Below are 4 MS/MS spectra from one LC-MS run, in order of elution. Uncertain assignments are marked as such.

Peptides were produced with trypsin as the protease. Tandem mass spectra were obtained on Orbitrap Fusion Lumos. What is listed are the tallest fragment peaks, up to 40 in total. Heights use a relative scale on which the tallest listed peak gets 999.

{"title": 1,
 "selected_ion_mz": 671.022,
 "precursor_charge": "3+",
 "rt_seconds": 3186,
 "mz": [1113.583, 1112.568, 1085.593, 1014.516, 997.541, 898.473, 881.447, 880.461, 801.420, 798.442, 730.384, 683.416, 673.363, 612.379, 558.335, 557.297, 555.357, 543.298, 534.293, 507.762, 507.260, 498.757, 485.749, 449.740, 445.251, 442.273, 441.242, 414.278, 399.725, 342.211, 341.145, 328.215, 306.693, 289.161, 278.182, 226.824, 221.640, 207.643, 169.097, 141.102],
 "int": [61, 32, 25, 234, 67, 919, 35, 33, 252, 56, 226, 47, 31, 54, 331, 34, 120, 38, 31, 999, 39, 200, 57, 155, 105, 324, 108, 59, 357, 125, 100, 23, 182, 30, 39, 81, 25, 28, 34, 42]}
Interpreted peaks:
289.161	y3 +GGR
445.251	y5 +GV
558.335	y6 +I
673.363	y7 +D
730.384	y8 +G
801.420	y9 +A
898.473	y10 +P
449.740	y10(2+)
997.541	y11 +V
1112.568	y12 +D
442.273	b1 +[TMTpro]-H
221.640	b1(2+)
555.357	b2 +L
278.182	b2(2+)
612.379	b3 +G
306.693	b3(2+)
683.416	b4 +A
342.211	b4(2+)
798.442	b5 +D
399.725	b5(2+)
1014.516	b7 +TD
507.762	b7(2+)
1113.583	b8 +V
557.297	b8(2+)
880.461	y10-H2O
881.447	y10-NH3
441.242	b6-H2O(2+)
498.757	b7-H2O(2+)
414.278	a1
1085.593	a8
141.102	int(PA-CO)
169.097	int(PA)
341.145	int(PAGD)
Putative IDs: {"[TMTpro]-HLGADTDVPAGDIGVGGR": "almost certain"}
Theoretical neutral mass: 2010.0455 Da

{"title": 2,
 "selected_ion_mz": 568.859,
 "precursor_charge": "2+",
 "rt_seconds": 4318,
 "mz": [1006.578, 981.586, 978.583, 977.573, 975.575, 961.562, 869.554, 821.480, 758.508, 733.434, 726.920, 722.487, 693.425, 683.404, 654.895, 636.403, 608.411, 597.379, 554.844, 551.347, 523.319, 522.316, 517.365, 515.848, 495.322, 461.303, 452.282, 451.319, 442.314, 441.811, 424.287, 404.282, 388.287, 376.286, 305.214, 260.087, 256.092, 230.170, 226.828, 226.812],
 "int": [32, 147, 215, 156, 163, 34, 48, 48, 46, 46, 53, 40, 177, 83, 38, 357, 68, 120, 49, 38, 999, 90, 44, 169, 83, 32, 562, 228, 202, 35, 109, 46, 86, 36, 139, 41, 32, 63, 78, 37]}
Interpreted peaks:
733.434	y7
404.282	b1 +[TMTpro]-V
517.365	b2 +I
758.508	b5 +IAG
376.286	a1
305.214	intact tag
Putative IDs: {"[TMTpro]-VIIAGFGR": "about even"}

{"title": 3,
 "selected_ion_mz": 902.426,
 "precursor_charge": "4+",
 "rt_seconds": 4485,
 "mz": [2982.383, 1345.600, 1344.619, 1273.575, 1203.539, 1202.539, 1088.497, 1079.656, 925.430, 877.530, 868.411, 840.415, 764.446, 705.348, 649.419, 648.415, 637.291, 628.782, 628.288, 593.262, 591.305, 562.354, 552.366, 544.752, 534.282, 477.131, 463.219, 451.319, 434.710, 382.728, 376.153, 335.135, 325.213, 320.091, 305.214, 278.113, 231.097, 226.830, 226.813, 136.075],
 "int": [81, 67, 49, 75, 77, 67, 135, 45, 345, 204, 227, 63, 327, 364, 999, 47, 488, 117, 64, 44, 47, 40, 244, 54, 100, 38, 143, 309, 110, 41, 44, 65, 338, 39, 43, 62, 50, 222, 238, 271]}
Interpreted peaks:
451.319	y1 +K[TMTpro]
552.366	y2 +T
649.419	y3 +P
325.213	y3(2+)
764.446	y4 +D
382.728	y4(2+)
877.530	y5 +L
534.282	b3 +[TMTpro]-GGD
591.305	b4 +G
705.348	b5 +N
868.411	b6 +Y
925.430	b7 +G
1088.497	b8 +Y
1202.539	b9 +N
1273.575	b10 +A
1344.619	b11 +A
840.415	a6
231.097	int(TE)
278.113	int(NY)
320.091	int(DM[Oxidation]G)
335.135	int(GNY)
376.153	int(M[Oxidation]ID)
136.075	imm. Y
305.214	intact tag
1203.539	b9+i
Putative IDs: {"[TMTpro]-GGDGNYGYNAATEEYGNM[Oxidation]IDM[Oxidation]GILDPTK[TMTpro]": "almost certain"}
Theoretical neutral mass: 3605.6787 Da

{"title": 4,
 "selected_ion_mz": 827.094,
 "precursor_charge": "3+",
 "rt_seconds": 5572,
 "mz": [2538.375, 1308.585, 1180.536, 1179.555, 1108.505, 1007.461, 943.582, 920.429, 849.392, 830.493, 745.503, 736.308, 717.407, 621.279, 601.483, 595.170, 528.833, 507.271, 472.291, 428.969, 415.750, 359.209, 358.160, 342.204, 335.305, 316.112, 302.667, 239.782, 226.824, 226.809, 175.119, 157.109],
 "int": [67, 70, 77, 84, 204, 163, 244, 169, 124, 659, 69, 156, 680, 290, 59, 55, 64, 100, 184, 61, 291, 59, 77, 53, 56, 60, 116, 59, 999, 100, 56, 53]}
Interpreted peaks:
175.119	y1 +R
621.279	y5
736.308	y6 +D
849.392	y7 +L
920.429	y8 +A
1007.461	y9 +S
1108.505	y10 +T
1179.555	y11 +A
1308.585	y12 +E
507.271	b2 +[TMTpro]-DS
717.407	b4 +PI
830.493	b5 +L
943.582	b6 +I
157.109	y1-H2O
316.112	int(DEA)
342.204	int(ILD)
358.160	int(LDE)
Putative IDs: {"[TMTpro]-DSPILILDEATSALDTESER": "almost certain"}
Theoretical neutral mass: 2478.2662 Da